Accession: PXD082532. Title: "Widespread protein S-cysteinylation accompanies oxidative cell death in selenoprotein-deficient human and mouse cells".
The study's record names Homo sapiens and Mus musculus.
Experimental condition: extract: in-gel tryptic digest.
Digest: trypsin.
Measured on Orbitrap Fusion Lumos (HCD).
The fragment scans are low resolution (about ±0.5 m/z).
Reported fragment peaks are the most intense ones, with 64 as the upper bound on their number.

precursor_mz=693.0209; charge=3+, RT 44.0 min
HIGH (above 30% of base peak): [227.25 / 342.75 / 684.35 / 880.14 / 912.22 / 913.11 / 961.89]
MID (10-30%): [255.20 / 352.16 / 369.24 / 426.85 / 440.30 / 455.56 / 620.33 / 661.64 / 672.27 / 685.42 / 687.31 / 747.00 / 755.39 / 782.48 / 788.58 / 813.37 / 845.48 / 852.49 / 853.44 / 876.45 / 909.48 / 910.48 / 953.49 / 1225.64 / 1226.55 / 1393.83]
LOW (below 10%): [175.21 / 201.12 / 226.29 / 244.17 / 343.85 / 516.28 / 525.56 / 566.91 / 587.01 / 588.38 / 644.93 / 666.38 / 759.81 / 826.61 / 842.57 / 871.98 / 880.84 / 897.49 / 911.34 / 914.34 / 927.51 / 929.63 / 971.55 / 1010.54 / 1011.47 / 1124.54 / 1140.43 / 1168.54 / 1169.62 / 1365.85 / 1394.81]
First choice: [Acetyl]-IVAERPGTNSTGPAPM[Oxidation]APPR
Estimated probability: 80%
Measured neutral mass: 2076.041 Da
Fragment assignments: y1 (175.21), y3 (369.24), y4 (440.30), y6 (684.35), y6 2+ (342.75), y7 (755.39), y8 (852.49), y8 2+ (426.85), y9 (909.48), y10 (1010.54), y17 2+ (876.45), y18 2+ (912.22), y19 2+ (961.89), b2 (255.20), b11 (1168.54), b12 (1225.64), b14 (1393.83), y3-NH3 (352.16), y6-H2O (666.38), a2 (227.25), p-H2O 3+ (687.31), y8 iso1 (853.44), b11 iso1 (1169.62), b12 iso1 (1226.55), b14 iso1 (1394.81)